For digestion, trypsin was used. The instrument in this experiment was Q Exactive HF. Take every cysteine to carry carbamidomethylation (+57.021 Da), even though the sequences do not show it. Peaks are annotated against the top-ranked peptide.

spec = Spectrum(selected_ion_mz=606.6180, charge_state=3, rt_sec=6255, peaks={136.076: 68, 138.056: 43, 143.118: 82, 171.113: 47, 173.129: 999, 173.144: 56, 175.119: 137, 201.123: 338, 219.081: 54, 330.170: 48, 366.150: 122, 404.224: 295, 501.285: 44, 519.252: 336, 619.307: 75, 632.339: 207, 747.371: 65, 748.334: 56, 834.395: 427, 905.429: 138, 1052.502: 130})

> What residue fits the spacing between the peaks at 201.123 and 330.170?
The distance between the peaks is 129.047, which fits the residue mass of glutamate (E), 129.043.

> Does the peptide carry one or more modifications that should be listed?
Yes. Modification(s): oxidation on M7.

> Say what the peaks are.
| m/z | ion |
|---|---|
| 175.119 | y1 +R |
| 404.224 | y4 +AAS |
| 519.252 | y5 +D |
| 632.339 | y6 +L |
| 747.371 | y7 +D |
| 834.395 | y8 +S |
| 905.429 | y9 +A |
| 1052.502 | y10 +F |
| 201.123 | b2 +SL |
| 330.170 | b3 +E |
| 619.307 | b6 +AFA |
| 748.334 | b7-H2O |
| 173.129 | a2 |
| 219.081 | internal AM[+15.9949] |
| 366.150 | internal FAM[+15.9949] |

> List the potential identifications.
SLEAFAM[+15.9949]FASDLDAASR - 0.99